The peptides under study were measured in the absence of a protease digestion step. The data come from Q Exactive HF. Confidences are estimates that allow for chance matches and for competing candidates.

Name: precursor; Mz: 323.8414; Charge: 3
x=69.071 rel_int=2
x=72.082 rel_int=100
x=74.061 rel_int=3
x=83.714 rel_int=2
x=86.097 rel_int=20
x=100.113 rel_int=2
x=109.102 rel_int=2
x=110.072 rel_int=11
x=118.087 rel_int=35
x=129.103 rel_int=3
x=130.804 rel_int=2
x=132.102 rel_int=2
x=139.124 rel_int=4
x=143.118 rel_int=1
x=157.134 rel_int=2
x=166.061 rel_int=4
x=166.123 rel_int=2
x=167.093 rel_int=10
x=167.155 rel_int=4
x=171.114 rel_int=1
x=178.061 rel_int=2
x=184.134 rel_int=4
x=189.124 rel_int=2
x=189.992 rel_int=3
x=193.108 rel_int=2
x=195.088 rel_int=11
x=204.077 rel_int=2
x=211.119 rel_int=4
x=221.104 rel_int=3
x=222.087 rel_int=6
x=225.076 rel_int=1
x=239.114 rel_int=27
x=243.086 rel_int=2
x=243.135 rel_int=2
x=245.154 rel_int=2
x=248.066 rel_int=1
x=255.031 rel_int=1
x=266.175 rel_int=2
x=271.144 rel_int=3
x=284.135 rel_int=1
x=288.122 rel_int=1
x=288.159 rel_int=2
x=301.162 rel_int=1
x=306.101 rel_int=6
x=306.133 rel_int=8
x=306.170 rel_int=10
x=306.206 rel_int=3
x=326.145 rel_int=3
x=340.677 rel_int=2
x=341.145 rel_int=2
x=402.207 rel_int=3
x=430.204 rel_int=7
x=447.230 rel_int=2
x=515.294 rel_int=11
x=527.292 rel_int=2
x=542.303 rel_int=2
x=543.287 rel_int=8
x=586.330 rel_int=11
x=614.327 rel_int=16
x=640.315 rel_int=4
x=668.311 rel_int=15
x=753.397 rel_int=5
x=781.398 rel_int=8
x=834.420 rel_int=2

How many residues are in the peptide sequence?
Peptide length = 9 residues.

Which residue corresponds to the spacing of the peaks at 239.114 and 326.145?
With a residue mass of 87.032, serine (S) matches the gap of 87.031.

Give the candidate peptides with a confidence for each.
  THSGREIAV (confidence 99%)

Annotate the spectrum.
118.09 (y1) | 189.12 (y2) | 239.11 (b2) | 326.15 (b3) | 668.31 (b6) | 781.40 (b7) | 171.11 (y2-18) | 221.10 (b2-18) | 834.42 (b8-18) | 74.06 (a1) | 211.12 (a2) | 640.32 (a6) | 753.40 (a7) | 243.14 (internal EI) | 301.16 (internal SGR) | 430.20 (internal SGRE) | 72.08 (V immonium) | 86.10 (L/I immonium) | 110.07 (H immonium)

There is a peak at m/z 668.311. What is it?
m/z 668.311: b6, the first 6 residues (THSGRE), charge 1+.